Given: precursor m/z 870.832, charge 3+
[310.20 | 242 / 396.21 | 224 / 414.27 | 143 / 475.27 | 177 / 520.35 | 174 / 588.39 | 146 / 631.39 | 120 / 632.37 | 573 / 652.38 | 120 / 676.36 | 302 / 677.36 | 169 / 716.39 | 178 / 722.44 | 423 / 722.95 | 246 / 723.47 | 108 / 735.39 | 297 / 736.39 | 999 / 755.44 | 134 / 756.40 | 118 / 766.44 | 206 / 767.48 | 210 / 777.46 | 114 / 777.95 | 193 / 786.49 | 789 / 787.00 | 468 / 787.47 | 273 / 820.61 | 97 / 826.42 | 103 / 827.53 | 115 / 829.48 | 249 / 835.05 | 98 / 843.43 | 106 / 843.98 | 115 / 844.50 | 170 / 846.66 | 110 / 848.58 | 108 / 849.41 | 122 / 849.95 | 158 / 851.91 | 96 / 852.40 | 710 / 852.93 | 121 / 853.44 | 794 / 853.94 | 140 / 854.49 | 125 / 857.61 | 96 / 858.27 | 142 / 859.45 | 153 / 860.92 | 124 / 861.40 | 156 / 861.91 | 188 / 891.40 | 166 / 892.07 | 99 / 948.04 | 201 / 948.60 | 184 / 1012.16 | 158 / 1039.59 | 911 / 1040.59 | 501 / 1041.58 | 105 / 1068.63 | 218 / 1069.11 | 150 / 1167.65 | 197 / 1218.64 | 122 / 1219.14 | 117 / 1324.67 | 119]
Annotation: 475.27 [y4] | 588.39 [y5] | 716.39 [y6] | 829.48 [y7] | 1039.59 [y9] | 520.35 [y9^2+] | 1167.65 [y10] | 848.58 [y15^2+] | 844.50 [b5] | 722.44 [b11^2+] | 786.49 [b12^2+] | 835.05 [b13^2+] | 891.40 [b14^2+] | 948.04 [b15^2+] | 1012.16 [b16^2+] | 1068.63 [b17^2+] | 1218.64 [b20^2+] | 755.44 [b4-H2O] | 632.37 [a3] | 1040.59 [y9 isotope]
Peptide: NK(+304.21)IIAATIENAQPILQIDNAR
P(correct): 99%
Molecular formula: C107[13C]7H196N33[15N]O35
Monoisotopic mass: 2609.4808 Da
Share of listed intensity explained: 38%
Protein: Keratin, type I cytoskeletal 16 (KRT16, P08779)
Location: 176-196
Organism: Homo sapiens
Measured neutral mass: 2609.474 Da
Order not shown by the fragments: N1-A5, T7-A11, D18-A20

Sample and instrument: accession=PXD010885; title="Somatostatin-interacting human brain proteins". Derived from Homo sapiens. Sample details: material: brain frontal lobe extract; clinical group: non-dementia postmortem; extract: streptavidin affinity capture eluate with biotinylated somatostatin peptide baits; mixed baits: SST28, SST14, SST14Δ7–10 control. The digesting enzyme was trypsin. Mass spectrometer Orbitrap Fusion ETD, fragmentation CID. Expect fragment mass errors of up to 0.5 m/z.